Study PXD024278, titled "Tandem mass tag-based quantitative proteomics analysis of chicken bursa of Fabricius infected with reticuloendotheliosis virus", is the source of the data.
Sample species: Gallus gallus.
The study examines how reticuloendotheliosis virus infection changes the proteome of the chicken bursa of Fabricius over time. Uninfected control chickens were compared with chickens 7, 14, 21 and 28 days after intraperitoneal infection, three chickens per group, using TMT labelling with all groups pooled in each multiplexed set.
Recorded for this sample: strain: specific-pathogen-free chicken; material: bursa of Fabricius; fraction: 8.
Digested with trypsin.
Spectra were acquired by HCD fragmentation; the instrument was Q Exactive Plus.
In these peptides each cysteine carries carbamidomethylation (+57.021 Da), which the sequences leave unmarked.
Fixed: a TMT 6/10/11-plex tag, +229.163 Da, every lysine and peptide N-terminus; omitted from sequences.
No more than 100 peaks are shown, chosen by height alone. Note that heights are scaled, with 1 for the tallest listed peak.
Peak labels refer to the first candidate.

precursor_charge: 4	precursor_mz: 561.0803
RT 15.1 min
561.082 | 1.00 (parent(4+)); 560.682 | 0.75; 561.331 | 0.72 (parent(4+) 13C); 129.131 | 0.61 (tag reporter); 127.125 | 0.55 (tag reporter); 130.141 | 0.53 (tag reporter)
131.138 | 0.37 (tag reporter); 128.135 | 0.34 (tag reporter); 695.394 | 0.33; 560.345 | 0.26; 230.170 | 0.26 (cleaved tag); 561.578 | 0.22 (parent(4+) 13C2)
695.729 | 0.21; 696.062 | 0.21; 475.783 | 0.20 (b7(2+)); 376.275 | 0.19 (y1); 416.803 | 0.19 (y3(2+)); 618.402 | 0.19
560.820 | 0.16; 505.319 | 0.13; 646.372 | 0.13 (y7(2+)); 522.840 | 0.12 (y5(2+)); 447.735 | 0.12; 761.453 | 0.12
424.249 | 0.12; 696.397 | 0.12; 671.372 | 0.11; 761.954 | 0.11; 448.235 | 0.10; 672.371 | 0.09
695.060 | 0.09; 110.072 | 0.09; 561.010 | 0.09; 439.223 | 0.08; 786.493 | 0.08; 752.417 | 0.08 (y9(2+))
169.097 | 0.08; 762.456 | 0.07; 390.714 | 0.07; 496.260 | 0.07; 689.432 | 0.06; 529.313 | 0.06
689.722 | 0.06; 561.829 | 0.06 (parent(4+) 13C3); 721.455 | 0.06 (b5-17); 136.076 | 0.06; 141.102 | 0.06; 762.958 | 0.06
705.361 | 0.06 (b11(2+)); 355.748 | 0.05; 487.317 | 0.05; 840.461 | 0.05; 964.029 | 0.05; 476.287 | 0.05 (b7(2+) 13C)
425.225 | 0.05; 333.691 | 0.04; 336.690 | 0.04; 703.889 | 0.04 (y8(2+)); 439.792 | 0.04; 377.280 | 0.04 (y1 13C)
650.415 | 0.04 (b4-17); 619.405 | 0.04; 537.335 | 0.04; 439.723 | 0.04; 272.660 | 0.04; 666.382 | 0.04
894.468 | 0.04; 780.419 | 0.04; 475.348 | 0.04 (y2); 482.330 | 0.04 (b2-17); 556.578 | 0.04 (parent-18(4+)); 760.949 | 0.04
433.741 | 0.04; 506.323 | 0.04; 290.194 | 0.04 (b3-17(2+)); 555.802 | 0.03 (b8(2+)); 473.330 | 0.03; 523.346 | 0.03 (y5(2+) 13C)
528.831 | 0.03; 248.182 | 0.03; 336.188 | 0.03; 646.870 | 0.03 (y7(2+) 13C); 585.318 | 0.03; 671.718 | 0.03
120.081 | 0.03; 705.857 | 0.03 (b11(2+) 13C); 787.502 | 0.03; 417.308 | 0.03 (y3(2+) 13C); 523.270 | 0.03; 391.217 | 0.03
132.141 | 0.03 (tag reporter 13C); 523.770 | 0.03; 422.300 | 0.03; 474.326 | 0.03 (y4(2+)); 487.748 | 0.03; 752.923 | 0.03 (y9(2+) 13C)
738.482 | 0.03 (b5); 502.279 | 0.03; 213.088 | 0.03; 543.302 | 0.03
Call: IRPAAPDCSPDKVK (confidence 0.99)
Calculated monoisotopic mass: 2240.2920 Da
Cleavages seen: 9 of 13
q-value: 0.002
Peptide ends: one end was not made by the enzyme
Residues the ladder does not order: I1-A5